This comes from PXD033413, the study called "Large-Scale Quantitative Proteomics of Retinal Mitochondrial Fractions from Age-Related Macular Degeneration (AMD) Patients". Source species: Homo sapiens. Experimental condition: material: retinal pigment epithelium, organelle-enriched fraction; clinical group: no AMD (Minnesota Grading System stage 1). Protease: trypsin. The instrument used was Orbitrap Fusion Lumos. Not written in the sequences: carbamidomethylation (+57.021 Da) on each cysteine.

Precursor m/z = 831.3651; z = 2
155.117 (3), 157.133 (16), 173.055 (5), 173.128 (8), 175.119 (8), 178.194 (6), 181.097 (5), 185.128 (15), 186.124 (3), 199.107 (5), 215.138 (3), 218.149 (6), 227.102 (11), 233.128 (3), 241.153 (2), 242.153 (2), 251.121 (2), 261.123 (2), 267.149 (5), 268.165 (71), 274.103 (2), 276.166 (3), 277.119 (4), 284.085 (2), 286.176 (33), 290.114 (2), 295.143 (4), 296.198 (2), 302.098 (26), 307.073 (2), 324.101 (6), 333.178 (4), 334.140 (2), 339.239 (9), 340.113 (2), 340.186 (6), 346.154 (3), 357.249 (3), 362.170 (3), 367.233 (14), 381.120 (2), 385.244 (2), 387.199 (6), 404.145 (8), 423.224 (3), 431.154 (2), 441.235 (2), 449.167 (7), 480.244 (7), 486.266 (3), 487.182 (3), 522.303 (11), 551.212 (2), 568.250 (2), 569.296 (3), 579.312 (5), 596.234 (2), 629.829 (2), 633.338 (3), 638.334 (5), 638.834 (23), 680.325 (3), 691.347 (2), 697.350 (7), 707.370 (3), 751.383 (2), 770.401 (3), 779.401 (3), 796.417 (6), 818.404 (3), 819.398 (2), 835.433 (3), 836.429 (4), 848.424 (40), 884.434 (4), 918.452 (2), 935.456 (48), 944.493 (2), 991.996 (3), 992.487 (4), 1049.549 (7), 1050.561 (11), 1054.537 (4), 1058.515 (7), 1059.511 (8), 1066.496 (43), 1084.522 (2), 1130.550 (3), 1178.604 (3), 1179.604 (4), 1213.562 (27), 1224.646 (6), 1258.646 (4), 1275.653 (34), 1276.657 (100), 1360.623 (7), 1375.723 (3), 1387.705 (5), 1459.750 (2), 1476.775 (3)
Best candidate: N[Deamidated]GEFFMSPNDFVTR, 0.98
Modifications: deamidation on N1
Chemical formula: C74H104N18O24S
Calculated mass: 1660.7192 Da
Error: -2.1 ppm
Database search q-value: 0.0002
Protein: Electrogenic aspartate/glutamate antiporter SLC25A13, mitochondrial (SLC25A13, Q9UJS0)
Species: Homo sapiens
Measured neutral mass: 1660.716 Da
Order not fixed by the main ion series: N1-G2, P8-D10, F11-V12
Annotation: 173.06 [b2], 175.12 [y1], 274.10 [a3], 276.17 [y2], 284.09 [b3-H2O], 302.10 [b3], 334.14 [int(GEF)], 362.17 [int(DFV)], 431.15 [b4-H2O], 449.17 [b4], 522.30 [y4], 596.23 [b5], 848.42 [y7], 935.46 [y8], 1066.50 [y9], 1213.56 [y10], 1360.62 [y11]